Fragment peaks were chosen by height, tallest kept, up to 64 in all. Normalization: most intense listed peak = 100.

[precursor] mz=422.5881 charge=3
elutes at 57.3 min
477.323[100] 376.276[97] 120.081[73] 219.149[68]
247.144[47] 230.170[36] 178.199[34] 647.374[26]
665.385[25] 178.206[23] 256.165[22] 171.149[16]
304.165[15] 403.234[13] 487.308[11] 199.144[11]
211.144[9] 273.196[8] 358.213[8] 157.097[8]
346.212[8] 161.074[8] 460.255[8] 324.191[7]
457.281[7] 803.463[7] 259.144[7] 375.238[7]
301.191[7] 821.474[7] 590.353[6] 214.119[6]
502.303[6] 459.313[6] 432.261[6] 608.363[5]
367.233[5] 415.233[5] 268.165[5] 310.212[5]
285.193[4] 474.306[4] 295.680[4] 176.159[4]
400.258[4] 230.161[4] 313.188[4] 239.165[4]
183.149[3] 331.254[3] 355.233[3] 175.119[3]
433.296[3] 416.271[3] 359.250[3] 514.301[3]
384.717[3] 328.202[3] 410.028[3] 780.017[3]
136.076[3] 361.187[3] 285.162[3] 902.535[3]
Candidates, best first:
  VFVVGVGMTK[TMT6plex] (0.99)
Mods: a TMT 6/10/11-plex tag on K10
Chemical formula: C56[13C]4H101N12[15N]O14S
Calculated monoisotopic mass: 1264.7416 Da
Precursor error: +0.7 ppm
Share of listed intensity explained: 74%
Protein match: Sterol carrier protein 2 (Scp2, P32020)
Position in protein: 14-23
Residues the ladder does not order: V1-F2
Marked peaks:
* 120.081 = immonium F
* 157.097 = int. VG
* 171.149 = int. VV-28
* 199.144 = int. VV
* 214.119 = int. GVG
* 219.149 = a2
* 230.161 = y2-18^2
* 230.170 = whole tag
* 239.165 = y2^2
* 247.144 = b2
* 256.165 = int. VVG
* 295.680 = y3-18^2
* 313.188 = int. VGVG
* 324.191 = y4-18^2
* 328.202 = b3-18
* 346.212 = b3
* 355.233 = int. VVGV
* 359.250 = y1-17
* 376.276 = y1
* 403.234 = int. FVVG
* 459.313 = y2-18
* 474.306 = a5
* 477.323 = y2
* 502.303 = b5
* 590.353 = y3-18
* 608.363 = y3
* 647.374 = y4-18
* 665.385 = y4
* 803.463 = y6-18
* 821.474 = y6
* 902.535 = y7-18

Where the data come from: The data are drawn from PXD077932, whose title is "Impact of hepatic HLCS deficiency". Sample organism: Mus musculus. Experimental condition: run type: fraction series; material: liver; genotype: Hlcs floxed; time: 24 h fasted; tmt mix: eGFP-injected control and iCre-injected Hlcs liver knockout; fraction: 10. Digestion of the proteins employed trypsin. MS2 spectra: HCD, acquired on Orbitrap Fusion Lumos.